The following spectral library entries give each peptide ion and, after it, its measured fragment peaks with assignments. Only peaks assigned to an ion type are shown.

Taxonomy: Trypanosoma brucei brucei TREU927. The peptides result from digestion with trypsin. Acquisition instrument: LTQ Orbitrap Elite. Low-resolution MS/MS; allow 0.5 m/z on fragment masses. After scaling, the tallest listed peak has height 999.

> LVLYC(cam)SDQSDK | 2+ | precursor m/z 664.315
1. 213.0 Th, 195 b2
2. 326.3 Th, 210 b3
3. 349.1 Th, 71 y3
4. 461.3 Th, 114 a4
5. 489.4 Th, 74 b4
6. 501.7 Th, 94 y8++
7. 558.4 Th, 999 y9++
8. 592.2 Th, 127 y5
9. 593.4 Th, 59 y5 isotope
10. 607.9 Th, 88 y10++
11. 621.4 Th, 57 a5
12. 655.4 Th, 275 precursor-H2O++
13. 679.3 Th, 214 y6
14. 680.4 Th, 76 y6 isotope
15. 839.3 Th, 553 y7
16. 840.3 Th, 179 y7 isotope
17. 979.5 Th, 55 b8
18. 1002.4 Th, 709 y8
19. 1003.4 Th, 194 y8 isotope
20. 1115.5 Th, 478 y9
21. 1116.5 Th, 253 y9 isotope
Probability correct: 99%

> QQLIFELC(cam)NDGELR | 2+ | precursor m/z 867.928
1. 288.2 Th, 120 y2
2. 352.3 Th, 70 b3-H2O
3. 353.2 Th, 275 b3-NH3
4. 370.2 Th, 79 b3
5. 465.3 Th, 105 b4-H2O
6. 466.3 Th, 219 b4-NH3
7. 474.3 Th, 235 y4
8. 475.3 Th, 55 y4 isotope
9. 589.3 Th, 83 y5
10. 613.4 Th, 136 b5-NH3
11. 703.4 Th, 153 y6
12. 741.5 Th, 80 b6-H2O
13. 742.5 Th, 143 b6-NH3
14. 759.6 Th, 87 b6
15. 845.4 Th, 147 y7-H2O
16. 846.4 Th, 351 y7-NH3
17. 854.6 Th, 150 b7-H2O
18. 859.2 Th, 999 precursor-H2O++
19. 976.5 Th, 350 y8
20. 977.6 Th, 128 y8 isotope
21. 1105.6 Th, 359 y9
22. 1106.6 Th, 160 y9 isotope
23. 1235.7 Th, 61 y10-NH3
24. 1243.7 Th, 121 b10-H2O
25. 1252.6 Th, 628 y10
26. 1253.7 Th, 187 y10 isotope
27. 1365.7 Th, 103 y11
28. 1366.8 Th, 89 y11 isotope
29. 1429.7 Th, 59 b12-H2O
30. 1478.9 Th, 79 y12
31. 1479.8 Th, 86 y12 isotope
Probability correct: 99%

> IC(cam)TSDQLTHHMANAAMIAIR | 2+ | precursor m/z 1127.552
1. 359.3 Th, 55 y3
2. 603.4 Th, 79 y5
3. 674.5 Th, 53 y6
4. 745.5 Th, 111 y7
5. 839.7 Th, 154 y15++
6. 859.5 Th, 241 y8
7. 860.5 Th, 86 y8 isotope
8. 892.2 Th, 133 b16++
9. 897.3 Th, 91 y16++
10. 930.6 Th, 377 y9
11. 931.5 Th, 175 y9 isotope
12. 984.2 Th, 59 b18++
13. 991.4 Th, 147 y18++
14. 1038.5 Th, 141 b9-H2O
15. 1056.6 Th, 278 b9
16. 1057.5 Th, 102 b9 isotope
17. 1061.7 Th, 502 y10
18. 1062.7 Th, 269 y10 isotope
19. 1071.2 Th, 98 y19++
20. 1193.6 Th, 181 b10
21. 1194.5 Th, 68 b10 isotope
22. 1198.7 Th, 999 y11
23. 1199.7 Th, 559 y11 isotope
24. 1324.7 Th, 101 b11
25. 1335.8 Th, 414 y12
26. 1336.8 Th, 381 y12 isotope
27. 1395.7 Th, 89 b12
28. 1396.7 Th, 77 b12 isotope
29. 1436.8 Th, 305 y13
30. 1437.8 Th, 262 y13 isotope
31. 1509.8 Th, 58 b13
32. 1510.8 Th, 65 b13 isotope
33. 1549.9 Th, 117 y14
34. 1550.9 Th, 118 y14 isotope
35. 1580.7 Th, 59 b14
36. 1896.1 Th, 67 b17
Probability correct: 99%